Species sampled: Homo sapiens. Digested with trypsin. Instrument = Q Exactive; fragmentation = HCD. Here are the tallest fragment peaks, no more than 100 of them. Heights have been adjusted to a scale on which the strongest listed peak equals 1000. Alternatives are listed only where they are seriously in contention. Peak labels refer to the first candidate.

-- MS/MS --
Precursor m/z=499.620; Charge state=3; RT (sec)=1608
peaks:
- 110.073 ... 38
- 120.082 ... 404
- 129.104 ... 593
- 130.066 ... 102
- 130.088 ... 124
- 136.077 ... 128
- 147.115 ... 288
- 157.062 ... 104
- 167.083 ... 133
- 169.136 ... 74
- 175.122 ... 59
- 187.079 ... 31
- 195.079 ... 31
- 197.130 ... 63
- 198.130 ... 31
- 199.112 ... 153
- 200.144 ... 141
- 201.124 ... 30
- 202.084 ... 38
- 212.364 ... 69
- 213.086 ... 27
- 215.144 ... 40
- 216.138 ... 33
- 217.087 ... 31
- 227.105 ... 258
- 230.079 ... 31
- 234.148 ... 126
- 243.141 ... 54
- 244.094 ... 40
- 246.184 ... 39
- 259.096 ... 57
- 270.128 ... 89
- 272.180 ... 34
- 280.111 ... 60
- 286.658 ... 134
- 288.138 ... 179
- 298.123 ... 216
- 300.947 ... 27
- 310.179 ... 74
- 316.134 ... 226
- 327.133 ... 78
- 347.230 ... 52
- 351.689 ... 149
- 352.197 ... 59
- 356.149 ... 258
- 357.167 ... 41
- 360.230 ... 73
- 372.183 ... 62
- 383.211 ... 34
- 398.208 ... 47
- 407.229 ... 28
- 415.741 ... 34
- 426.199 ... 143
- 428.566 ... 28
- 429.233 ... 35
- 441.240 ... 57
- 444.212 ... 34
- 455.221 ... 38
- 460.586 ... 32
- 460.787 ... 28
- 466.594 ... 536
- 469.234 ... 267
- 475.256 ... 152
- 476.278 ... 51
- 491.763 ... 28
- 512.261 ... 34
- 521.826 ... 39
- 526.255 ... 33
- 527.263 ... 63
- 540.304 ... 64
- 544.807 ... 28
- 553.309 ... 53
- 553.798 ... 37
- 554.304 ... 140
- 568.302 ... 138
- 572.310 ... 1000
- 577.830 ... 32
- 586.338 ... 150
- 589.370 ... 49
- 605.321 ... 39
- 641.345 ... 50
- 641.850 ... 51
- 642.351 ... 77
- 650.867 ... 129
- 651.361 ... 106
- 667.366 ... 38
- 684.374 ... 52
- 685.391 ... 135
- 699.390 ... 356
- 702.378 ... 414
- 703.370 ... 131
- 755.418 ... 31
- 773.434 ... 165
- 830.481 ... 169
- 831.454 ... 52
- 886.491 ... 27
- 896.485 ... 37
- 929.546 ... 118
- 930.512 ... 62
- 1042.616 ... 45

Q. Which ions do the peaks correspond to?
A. y1 +K (147.115), y2 +S (234.148), y3 +L (347.230), y4 +E (476.278), y5 +E (605.321), y6 +P (702.378), y6++ (351.689), y7 +K (830.481), y7++ (415.741), y8 +V (929.546), y9 +L (1042.616), y9++ (521.826), y10++ +E (586.338), y11++ +E (650.867), y12++ +P (699.390), y12+++ (466.594), b2 +VP (197.130), b4 +EE (455.221), b5 +L (568.302), b6 +V (667.366), y1-H2O (129.104), y1-NH3 (130.088), y2-H2O (216.138), y6-H2O (684.374), y7-NH3++ (407.229), y10-NH3++ (577.830), y11-H2O++ (641.850), y11-NH3++ (642.351), a2 (169.136), int(PEE) (356.149), int(EEL) (372.183), int(PEEL) (469.234)

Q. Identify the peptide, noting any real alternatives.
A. VPEELVKPEELSK (99%)